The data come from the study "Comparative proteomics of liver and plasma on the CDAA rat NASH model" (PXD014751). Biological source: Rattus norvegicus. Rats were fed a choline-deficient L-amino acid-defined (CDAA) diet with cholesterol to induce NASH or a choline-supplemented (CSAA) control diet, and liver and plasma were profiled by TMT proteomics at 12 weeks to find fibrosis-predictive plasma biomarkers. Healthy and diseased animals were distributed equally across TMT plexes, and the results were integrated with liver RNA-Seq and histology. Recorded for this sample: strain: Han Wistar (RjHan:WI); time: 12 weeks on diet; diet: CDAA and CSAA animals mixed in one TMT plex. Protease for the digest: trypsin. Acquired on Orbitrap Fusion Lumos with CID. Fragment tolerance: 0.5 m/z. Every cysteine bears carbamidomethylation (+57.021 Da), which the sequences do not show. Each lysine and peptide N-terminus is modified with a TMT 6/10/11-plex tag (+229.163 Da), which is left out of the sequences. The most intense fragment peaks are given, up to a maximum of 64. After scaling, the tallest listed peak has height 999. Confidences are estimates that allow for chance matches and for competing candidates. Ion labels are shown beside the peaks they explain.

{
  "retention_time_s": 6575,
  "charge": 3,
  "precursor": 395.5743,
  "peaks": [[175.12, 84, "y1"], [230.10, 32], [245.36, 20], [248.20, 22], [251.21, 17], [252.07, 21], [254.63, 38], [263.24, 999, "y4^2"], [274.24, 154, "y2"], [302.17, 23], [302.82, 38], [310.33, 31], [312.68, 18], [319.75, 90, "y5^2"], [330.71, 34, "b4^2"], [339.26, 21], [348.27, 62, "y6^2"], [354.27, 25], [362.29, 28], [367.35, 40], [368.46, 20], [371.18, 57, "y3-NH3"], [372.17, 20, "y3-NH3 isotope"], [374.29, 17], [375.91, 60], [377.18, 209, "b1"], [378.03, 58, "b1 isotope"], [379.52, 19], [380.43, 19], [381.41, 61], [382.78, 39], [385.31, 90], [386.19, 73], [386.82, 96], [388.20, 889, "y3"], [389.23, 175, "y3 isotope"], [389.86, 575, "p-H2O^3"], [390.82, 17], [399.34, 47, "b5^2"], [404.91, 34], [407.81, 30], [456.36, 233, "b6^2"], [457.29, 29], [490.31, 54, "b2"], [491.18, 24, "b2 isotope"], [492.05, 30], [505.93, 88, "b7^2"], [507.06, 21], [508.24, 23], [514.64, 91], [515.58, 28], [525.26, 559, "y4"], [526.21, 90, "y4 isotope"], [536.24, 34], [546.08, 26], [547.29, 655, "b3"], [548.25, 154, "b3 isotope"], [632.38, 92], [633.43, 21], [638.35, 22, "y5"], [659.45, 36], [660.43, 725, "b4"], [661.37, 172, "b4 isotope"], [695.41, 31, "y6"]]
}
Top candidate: FLGLHNVR (prob. 0.99)
PTMs: only the fixed ones
Theoretical neutral mass: 1183.7029 Da
Error: -1.5 ppm
Matched intensity: 82%
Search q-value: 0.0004
Protein match: Aspartate--tRNA ligase, cytoplasmic (Dars1, P15178)
Location: 480-487
Measured neutral mass: 1183.701 Da
Peptide ends: one end was not made by the enzyme